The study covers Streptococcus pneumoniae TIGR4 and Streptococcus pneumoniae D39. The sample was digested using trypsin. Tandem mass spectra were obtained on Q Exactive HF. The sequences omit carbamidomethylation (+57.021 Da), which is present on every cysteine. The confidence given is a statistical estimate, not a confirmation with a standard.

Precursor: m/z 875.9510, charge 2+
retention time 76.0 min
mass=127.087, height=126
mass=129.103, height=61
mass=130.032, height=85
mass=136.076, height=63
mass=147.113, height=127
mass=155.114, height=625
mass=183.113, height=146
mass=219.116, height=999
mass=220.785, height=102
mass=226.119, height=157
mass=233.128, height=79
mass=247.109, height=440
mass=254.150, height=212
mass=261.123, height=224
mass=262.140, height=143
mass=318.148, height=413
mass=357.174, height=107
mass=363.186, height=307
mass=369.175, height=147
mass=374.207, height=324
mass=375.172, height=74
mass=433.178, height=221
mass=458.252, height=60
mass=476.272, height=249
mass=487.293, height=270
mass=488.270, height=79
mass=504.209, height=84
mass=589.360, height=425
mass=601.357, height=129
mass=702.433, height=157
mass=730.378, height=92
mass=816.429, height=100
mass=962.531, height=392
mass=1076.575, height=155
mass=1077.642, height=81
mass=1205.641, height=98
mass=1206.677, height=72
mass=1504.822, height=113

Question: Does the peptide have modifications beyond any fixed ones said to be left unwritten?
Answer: Yes, the peptide bears oxidation on M1.

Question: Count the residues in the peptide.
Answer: Residue count: 15.

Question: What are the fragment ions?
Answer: y1-18 (129.10) | Imm-Y (136.08) | y1 (147.11) | b2-64 (183.11) | a2 (219.12) | internal PY-28 (233.13) | b2 (247.11) | b3-64 (254.15) | internal PY (261.12) | y2 (262.14) | b3 (318.15) | y3 (363.19) | b4-64 (369.18) | internal PYI (374.21) | b4 (433.18) | y4 (476.27) | internal PYIL (487.29) | internal ENPY (504.21) | y5 (589.36) | y6 (702.43) | y10 (1205.64)

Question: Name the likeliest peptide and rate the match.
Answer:
- M[Oxidation]VADLENPYILITDK: high